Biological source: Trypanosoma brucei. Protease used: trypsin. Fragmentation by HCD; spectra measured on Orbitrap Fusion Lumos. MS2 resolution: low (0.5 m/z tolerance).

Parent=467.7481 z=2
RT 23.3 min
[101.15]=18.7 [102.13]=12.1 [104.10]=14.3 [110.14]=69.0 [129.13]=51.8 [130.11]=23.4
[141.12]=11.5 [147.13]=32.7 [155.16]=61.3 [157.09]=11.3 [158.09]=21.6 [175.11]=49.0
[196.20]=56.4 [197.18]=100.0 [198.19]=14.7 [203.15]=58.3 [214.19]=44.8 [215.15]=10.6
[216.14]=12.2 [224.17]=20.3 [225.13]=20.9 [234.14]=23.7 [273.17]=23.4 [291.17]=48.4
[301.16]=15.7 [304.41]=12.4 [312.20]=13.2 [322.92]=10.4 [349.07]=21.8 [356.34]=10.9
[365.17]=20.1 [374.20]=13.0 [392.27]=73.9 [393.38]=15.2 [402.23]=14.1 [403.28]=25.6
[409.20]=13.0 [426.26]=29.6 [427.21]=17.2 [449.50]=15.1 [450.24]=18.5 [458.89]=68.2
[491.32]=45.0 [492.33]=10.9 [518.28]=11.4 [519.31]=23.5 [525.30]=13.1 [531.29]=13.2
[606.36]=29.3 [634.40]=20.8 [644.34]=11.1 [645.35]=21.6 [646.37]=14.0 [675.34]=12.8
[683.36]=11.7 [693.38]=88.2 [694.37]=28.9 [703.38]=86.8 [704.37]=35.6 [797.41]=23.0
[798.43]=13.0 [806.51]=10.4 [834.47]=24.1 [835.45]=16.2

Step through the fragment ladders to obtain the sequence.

The precursor sits at m/z 467.7481 with charge 2+, so the neutral mass is 933.482 Da.

y series | from C-terminus | start H2O + H+ (19.018):
y1 147.13: +128.11 = K/Q
y2 234.14: +87.01 = S
y3 291.17: +57.03 = G
y4 392.27: +101.10 = T
y5 491.32: +99.05 = V
y6 606.36: +115.04 = D
y7 693.38: +87.02 = S
y8 806.51: +113.13 = L/I
The whole peptide (MH+) lies 127.98 above the last y ion, matching K/Q

The matched peptide is QLSDVTGSK, calculated mass 933.477 Da. These steps cannot tell L from I or K from Q.

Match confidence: almost certain
Annotated peaks:
mz,ion
147.13,y(1)
234.14,y(2)
291.17,y(3)
392.27,y(4)
491.32,y(5)
606.36,y(6)
693.38,y(7)
806.51,y(8)
644.34,b(6)
129.13,y(1)-H2O
216.14,y(2)-H2O
273.17,y(3)-H2O
374.20,y(4)-H2O
675.34,y(7)-H2O
224.17,b(2)-H2O
225.13,b(2)-NH3
312.20,b(3)-NH3
426.26,b(4)-H2O
525.30,b(5)-H2O
683.36,b(7)-H2O
101.15,a(1)
214.19,a(2)
301.16,a(3)
458.89,precursor-H2O^2+
393.38,y(4) isotope
492.33,y(5) isotope
694.37,y(7) isotope